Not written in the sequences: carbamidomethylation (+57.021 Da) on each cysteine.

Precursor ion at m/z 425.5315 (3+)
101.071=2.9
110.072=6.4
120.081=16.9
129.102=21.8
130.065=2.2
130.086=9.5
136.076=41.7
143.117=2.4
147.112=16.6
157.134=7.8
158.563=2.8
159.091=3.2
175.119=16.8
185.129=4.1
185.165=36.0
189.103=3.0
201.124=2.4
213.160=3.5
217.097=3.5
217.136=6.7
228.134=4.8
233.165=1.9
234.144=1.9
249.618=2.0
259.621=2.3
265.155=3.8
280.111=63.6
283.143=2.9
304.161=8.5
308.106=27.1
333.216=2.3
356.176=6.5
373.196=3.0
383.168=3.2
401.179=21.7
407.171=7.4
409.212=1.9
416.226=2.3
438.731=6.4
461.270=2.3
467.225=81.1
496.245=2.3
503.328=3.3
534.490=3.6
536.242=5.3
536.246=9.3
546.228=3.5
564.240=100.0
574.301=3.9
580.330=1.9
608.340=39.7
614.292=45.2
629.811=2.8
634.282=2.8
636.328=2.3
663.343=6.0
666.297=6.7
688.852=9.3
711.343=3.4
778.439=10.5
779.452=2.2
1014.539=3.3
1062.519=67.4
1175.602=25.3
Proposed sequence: ERDYPFYER
Probability: 99%
Alternatives: none
Mods: none
Formula: C58H79N15O18
Calculated mass: 1273.5728 Da
Species: Homo sapiens
Observed mass: 1273.573 Da
Residues the ladder does not order: E1-D3
Assigned peaks:
F immonium 120.081
Y immonium 136.076
y1 175.119
y2 304.161
y5 2+ 356.176
b3-H2O 383.168
b3 401.179
y3 467.225
a4 536.246
b4-H2O 546.228
b4 564.240
y4 614.292
y5 711.343

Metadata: The specimen is from Homo sapiens. Sample details: strain: HCT116; material: cells; treatment: DSP crosslinking; extract: immunoprecipitation, on-bead tryptic digest. Peptides were produced with trypsin as the protease. The peptides were measured on Q Exactive Plus. Note that fragments of known charge are reported as if singly charged.